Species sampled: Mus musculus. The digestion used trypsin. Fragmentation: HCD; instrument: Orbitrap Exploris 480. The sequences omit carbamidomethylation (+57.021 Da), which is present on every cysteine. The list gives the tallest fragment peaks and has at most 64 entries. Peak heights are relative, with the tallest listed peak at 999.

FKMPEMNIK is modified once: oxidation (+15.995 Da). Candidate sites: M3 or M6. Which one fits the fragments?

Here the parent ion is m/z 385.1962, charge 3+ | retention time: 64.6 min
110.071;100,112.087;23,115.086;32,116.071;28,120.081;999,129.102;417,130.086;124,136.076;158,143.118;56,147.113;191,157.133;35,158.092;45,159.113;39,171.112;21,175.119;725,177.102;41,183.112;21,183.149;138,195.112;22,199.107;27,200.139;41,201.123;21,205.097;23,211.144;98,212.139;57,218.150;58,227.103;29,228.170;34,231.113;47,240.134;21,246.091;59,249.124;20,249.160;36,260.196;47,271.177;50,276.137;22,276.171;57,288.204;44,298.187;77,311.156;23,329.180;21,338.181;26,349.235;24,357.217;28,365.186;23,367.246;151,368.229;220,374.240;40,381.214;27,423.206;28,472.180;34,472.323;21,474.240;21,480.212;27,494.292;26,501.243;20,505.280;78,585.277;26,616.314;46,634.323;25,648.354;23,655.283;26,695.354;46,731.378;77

The ions b3 at 423.206, y4 at 505.280 and y6 at 731.378 fit M3 and not M6. The peptide is FKM(ox)PEMNIK, with the modification on M3.

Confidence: 0.99
Peak annotations: y1 = 147.113, y2 = 260.196, y3 = 374.240, y4 = 505.280, y5 = 634.323, y6 = 731.378, b2 = 276.171, b3 = 423.206, y1-H2O = 129.102, y1-NH3 = 130.086, y3-NH3 = 357.217, y5-H2O = 616.314, F immonium = 120.081